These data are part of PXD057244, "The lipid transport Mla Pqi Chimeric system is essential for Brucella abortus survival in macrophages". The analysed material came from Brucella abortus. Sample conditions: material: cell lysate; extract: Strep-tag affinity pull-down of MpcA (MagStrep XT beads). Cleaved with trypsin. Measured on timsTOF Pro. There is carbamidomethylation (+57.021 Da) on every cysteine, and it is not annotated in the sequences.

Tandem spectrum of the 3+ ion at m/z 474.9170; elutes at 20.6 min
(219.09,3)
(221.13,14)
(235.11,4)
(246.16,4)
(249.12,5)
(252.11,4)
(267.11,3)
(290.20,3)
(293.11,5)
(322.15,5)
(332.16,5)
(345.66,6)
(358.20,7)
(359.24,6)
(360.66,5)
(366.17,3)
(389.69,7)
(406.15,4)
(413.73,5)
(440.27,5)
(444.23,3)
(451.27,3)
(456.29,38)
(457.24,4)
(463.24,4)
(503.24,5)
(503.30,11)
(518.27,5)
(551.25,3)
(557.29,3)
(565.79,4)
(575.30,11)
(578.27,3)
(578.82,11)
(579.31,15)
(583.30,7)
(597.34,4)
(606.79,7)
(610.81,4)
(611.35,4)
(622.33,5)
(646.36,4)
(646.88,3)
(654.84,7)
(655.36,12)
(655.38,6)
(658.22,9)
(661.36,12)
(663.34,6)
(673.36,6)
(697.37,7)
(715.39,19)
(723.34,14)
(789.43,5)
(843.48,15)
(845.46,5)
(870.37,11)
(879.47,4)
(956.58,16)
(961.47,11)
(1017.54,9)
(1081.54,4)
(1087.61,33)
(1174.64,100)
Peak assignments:
| m/z | ion |
|---|---|
| 221.13 | a2 |
| 235.11 | internal FS |
| 249.12 | b2 |
| 358.20 | y6++ |
| 413.73 | y7-NH3++ |
| 503.30 | y4 |
| 578.82 | y10-H2O++ |
| 579.31 | y10-NH3++ |
| 661.36 | y11++ |
| 697.37 | y6-H2O |
| 715.39 | y6 |
| 843.48 | y7 |
| 956.58 | y8 |
| 1087.61 | y9 |
| 1174.64 | y10 |
Sequence: TFSMIKPDATRR [very likely]
Modified residues: none; Formula: C61H103N19O18S; Monoisotopic mass: 1421.7449 Da; Precursor mass error: -11.1 ppm; Protein match: Nucleoside diphosphate kinase (ndk, Q57E46); Position in protein: 6-17; Taxon: Brucella abortus; Measured neutral mass: 1421.729 Da; Order not fixed by the main ion series: P7-D8, A9-R12